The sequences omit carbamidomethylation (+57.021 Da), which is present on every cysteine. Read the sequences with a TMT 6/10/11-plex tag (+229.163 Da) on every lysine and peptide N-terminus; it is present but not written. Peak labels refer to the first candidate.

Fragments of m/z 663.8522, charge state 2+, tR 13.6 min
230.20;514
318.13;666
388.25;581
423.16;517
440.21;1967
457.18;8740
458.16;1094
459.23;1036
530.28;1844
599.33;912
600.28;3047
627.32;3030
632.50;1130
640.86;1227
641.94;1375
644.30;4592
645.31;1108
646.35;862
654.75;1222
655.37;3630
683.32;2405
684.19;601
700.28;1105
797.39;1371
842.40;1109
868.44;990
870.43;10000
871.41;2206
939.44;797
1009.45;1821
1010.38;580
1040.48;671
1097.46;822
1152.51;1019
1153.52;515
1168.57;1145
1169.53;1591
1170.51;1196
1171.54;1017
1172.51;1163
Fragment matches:
870.43: b7+
457.18: y4+
644.30: b5+
627.32: b5-NH3+
683.32: y6+
871.41: b7+ isotope
440.21: y4-NH3+
530.28: b4+
797.39: y7+
654.75: p-H2O++
842.40: a7+
645.31: b5+ isotope
458.16: y4+ isotope
459.23: b3+
1152.51: b10+
868.44: y8+
1040.48: y10+
684.19: y6+ isotope
388.25: b2+
1153.52: b10+ isotope
Best candidate: GTAANPEPANR (prob. 0.99)
PTMs: only the fixed ones | Formula: C52[13C]4H92N17[15N]O19 | Theoretical neutral mass: 1325.6891 Da | Bond coverage: 7 of 10 | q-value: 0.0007 | Protein: Centrosomal protein of 170 kDa protein B (Cep170b, Q80U49) | Organism: Mus musculus | Precursor neutral mass: 1325.690 Da

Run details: Material from Mus musculus was analysed. Protease used: trypsin. For these measurements the instrument was Orbitrap Fusion Lumos and fragmentation was done by CID. Fragments were measured at unit resolution, so match them within 0.5 m/z.